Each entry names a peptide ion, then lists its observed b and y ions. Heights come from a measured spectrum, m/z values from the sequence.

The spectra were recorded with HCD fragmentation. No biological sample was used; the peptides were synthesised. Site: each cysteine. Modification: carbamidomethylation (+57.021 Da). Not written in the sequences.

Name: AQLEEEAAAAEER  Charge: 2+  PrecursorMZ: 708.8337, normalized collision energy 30
175.12 15 y1
200.10 100 b2
304.16 17 y2
313.19 27 b3
433.20 8 y3
442.23 9 b4
504.24 21 y4
571.27 4 b5
575.28 32 y5
609.29 2 y11(2+)
646.32 37 y6
717.35 45 y7
771.35 2 b7
842.39 3 b8
846.40 42 y8
913.43 3 b9
975.44 60 y9
1104.48 63 y10
1217.56 60 y11

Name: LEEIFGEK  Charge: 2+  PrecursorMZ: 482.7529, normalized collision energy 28
147.11 8 y1
243.13 52 b2
276.16 1 y2
333.18 11 y3
372.18 14 b3
426.21 1 y7(2+)
480.25 20 y4
593.33 21 y5
632.33 3 b5
722.37 100 y6
851.41 50 y7

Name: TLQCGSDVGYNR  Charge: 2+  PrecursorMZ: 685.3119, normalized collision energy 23
175.12 3 y1
215.14 22 b2
289.16 9 y2
343.20 17 b3
452.23 5 y3
503.23 11 b4
509.25 29 y4
514.22 2 y9(2+)
560.25 3 b5
578.25 100 y10(2+)
608.32 10 y5
634.79 6 y11(2+)
647.28 3 b6
723.34 8 y6
762.31 4 b7
810.37 7 y7
861.38 6 b8
867.40 28 y8
1027.43 43 y9
1155.48 18 y10

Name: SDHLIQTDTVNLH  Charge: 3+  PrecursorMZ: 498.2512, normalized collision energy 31
156.08 100 y1
203.07 3 b2
241.64 3 y4(2+)
269.16 27 y2
283.65 5 b5(2+)
292.16 14 y5(2+)
340.13 48 b3
347.68 7 b6(2+)
349.68 1 y6(2+)
383.20 60 y3
398.20 7 b7(2+)
400.20 1 y7(2+)
453.21 92 b4
455.72 5 b8(2+)
482.27 45 y4
506.24 5 b9(2+)
566.29 70 b5
583.32 65 y5
694.35 24 b6
698.35 27 y6
795.40 4 b7
799.39 20 y7
910.43 7 b8
1011.47 1 b9

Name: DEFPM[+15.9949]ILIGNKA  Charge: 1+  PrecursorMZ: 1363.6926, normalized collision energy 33
218.15 14 y2
332.19 23 y3
389.21 73 y4
392.15 45 b3
489.20 27 b4
502.30 100 y5
615.38 94 y6
636.23 60 b5
728.47 28 y7
749.32 84 b6
862.40 82 b7
972.55 46 y9
975.49 24 b8
1032.51 6 b9
1119.62 13 y10
1248.67 6 y11
1274.64 6 b11

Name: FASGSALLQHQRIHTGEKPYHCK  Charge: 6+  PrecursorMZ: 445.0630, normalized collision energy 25
147.11 6 y1
219.11 18 b2
306.14 4 b3
307.14 10 y2
352.66 17 y5(2+)
363.17 7 b4
373.85 4 y9(3+)
416.71 3 y6(2+)
419.53 2 y10(3+)
444.20 7 y3
450.20 10 b5
509.26 100 y12(3+)
521.24 14 b6
551.95 12 y13(3+)
560.27 8 y9(2+)
597.63 38 y14(3+)
607.27 4 y4
634.32 10 b7
640.32 20 y15(3+)
678.01 14 y16(3+)
704.32 10 y5
715.71 4 y17(3+)
739.39 3 y18(3+)

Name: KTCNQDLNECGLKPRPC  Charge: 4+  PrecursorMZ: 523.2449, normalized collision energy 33
179.05 100 y1
230.15 3 b2
252.62 2 b4(2+)
265.13 1 y4(2+)
276.10 18 y2
316.64 2 b5(2+)
329.18 1 y5(2+)
374.16 4 b6(2+)
390.18 6 b3
414.23 2 y7(2+)
432.20 1 y3
494.25 15 y8(2+)
504.22 6 b4
521.24 11 b13(3+)
529.26 31 y4
558.77 17 y9(2+)
615.79 44 y10(2+)
657.35 9 y5
672.33 18 y11(2+)
729.85 10 y12(2+)
747.31 16 b6
827.46 6 y7
987.49 3 y8

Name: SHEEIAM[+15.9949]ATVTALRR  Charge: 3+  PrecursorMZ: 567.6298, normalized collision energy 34
175.12 21 y1
222.66 1 y3(2+)
225.10 100 b2
258.17 2 y4(2+)
308.70 2 y5(2+)
331.22 1 y2
334.16 1 b6(2+)
354.14 22 b3
358.23 3 y6(2+)
407.67 2 b7(2+)
408.76 3 y7(2+)
444.27 6 y8(2+)
483.18 12 b4
493.72 1 b9(2+)
515.34 3 y4
517.79 2 y9(2+)
553.31 9 y10(2+)
596.27 5 b5
609.85 8 y11(2+)
616.39 9 y5
667.30 6 b6
674.37 20 y12(2+)
715.46 4 y6
738.90 47 y13(2+)
814.34 1 b7
816.51 4 y7
887.54 3 y8

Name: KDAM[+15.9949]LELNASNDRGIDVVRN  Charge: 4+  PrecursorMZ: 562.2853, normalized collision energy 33
133.06 44 y1
231.60 5 b4(2+)
244.13 7 b2
288.15 2 b5(2+)
289.16 4 y2
315.17 11 b3
352.67 11 b6(2+)
358.21 32 y6(2+)
388.23 10 y3
409.21 2 b7(2+)
462.20 33 b4
464.77 22 y8(2+)
466.23 5 b8(2+)
501.75 8 b9(2+)
522.28 12 y9(2+)
545.27 3 b10(2+)
575.29 38 b5
579.30 48 y10(2+)
602.33 13 y5
622.82 100 y11(2+)
658.34 82 y12(2+)
704.33 50 b6
715.36 87 y13(2+)
771.90 29 y14(2+)
817.41 14 b7
836.42 4 y15(2+)
931.46 6 b8

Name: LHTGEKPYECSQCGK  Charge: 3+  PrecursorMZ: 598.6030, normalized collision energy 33
147.11 5 y1
204.13 12 y2
251.15 100 b2
352.20 9 b3
364.16 19 y3
370.15 1 y6(2+)
382.21 1 b7(2+)
409.22 1 b4
463.74 1 b8(2+)
492.22 3 y4
516.20 1 y8(2+)
528.26 1 b9(2+)
538.26 4 b5
564.73 18 y9(2+)
579.26 14 y5
608.28 1 b10(2+)
628.77 16 y10(2+)
651.79 1 b11(2+)
666.36 3 b6
693.29 2 y11(2+)
715.82 1 b12(2+)
721.81 14 y12(2+)
739.29 23 y6
772.33 61 y13(2+)
824.35 1 b14(2+)
840.86 4 y14(2+)
868.33 19 y7
926.47 1 b8
1031.39 11 y8
1128.44 55 y9
1256.54 2 y10
1442.60 1 y12